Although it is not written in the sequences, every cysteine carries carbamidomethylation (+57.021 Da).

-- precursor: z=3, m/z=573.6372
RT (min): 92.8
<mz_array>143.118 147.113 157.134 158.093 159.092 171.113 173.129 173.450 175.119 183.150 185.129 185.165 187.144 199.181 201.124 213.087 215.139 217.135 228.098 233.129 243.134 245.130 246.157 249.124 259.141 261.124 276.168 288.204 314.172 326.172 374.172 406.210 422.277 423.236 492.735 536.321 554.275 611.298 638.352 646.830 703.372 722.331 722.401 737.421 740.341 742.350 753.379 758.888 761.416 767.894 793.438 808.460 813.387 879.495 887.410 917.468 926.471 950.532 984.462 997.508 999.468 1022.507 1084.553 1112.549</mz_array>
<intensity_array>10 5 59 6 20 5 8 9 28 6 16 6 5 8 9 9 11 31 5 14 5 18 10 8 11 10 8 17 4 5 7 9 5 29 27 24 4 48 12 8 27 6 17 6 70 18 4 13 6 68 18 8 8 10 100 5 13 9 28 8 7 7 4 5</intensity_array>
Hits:
  AIELNRNDAWIFTR, probability 0.99
Calculated mass: 1717.8900 Da
Share of listed intensity explained: 39%
Cleavages seen: 10 of 13
From protein: Tetratricopeptide repeat protein (HMPREF0397_0106, D5RA71)
Species: Fusobacterium nucleatum
Residues the ladder does not order: A1-I2, N5-R6, N7-D8
Peak assignments:
- y1, 175.119
- y2, 276.168
- y3, 423.236
- y4, 536.321
- y5, 722.401
- y6, 793.438
- y8, 1022.507
- y10²⁺, 646.830
- y11²⁺, 703.372
- y12²⁺, 767.894
- b2, 185.129
- b3, 314.172
- b8, 926.471
- b9, 997.508
- y1-NH3, 158.093
- y2-NH3, 259.141
- y3-NH3, 406.210
- y12-H2O²⁺, 758.888
- a2, 157.134
- imm(W), 159.092
Probably mixed in: YPFEGMFTR [z=2] - b2 261.124, y4 554.275, y5 611.298, y6 740.341, y7 887.410, y8 984.462

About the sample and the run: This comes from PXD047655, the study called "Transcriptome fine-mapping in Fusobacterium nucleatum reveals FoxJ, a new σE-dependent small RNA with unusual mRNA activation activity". The sample under study is from Fusobacterium nucleatum subsp. nucleatum ATCC 23726. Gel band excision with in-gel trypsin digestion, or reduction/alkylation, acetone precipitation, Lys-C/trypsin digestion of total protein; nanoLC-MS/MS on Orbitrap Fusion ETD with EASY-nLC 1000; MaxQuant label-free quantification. Experimental condition: strain: ATCC 23726; material: cells; genome: NZ_CP028109.1. The protease used was trypsin. The instrument in this experiment was Orbitrap Fusion; ions were fragmented by HCD.